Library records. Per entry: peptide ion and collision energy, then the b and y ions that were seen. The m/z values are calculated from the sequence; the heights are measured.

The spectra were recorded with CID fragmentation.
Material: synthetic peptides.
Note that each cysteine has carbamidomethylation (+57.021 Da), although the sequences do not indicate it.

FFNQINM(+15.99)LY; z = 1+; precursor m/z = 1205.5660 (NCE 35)
409.187/3 b3
537.246/8 b4
556.244/13 y4
650.330/25 b5
669.328/9 y5
764.373/11 b6
797.386/9 y6
911.408/53 b7
1024.492/100 b8

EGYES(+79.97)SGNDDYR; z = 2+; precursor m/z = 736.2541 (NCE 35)
338.182/100 y2
350.135/6 b3
453.209/32 y3
479.177/11 b4
497.169/1 y8++
561.690/11 y9++
568.236/34 y4
643.222/31 y10++
646.176/8 b5
682.279/20 y5
739.301/6 y6
790.229/1 b7
826.333/43 y7
904.272/7 b8
993.331/57 y8
1019.299/16 b9
1122.374/8 y9
1134.326/33 b10
1297.389/3 b11

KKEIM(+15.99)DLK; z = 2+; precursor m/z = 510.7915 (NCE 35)
147.113/4 y1
260.197/58 y2
261.633/1 y4++
318.175/3 y5++
323.683/1 b5++
375.224/10 y3
381.197/2 b6++
382.697/1 y6++
386.240/1 b3
437.739/2 b7++
446.744/15 y7++
499.324/2 b4
522.259/3 y4
635.343/2 y5
646.359/11 b5
761.386/100 b6
874.470/20 b7
892.481/37 y7

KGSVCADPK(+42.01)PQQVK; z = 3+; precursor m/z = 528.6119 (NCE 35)
300.179/20 y5++
359.663/2 b7++
372.224/2 b4
374.240/1 y3
433.758/100 y7++
491.272/3 y8++
493.242/94 b9++
502.298/2 y4
599.351/86 y5
603.292/2 b6
605.798/2 b11++
606.806/3 y10++
669.827/3 b12++
699.856/1 y12++
718.319/41 b7
719.361/20 b13++
728.367/1 y13++
769.457/1 y6
866.509/2 y7
985.477/8 b9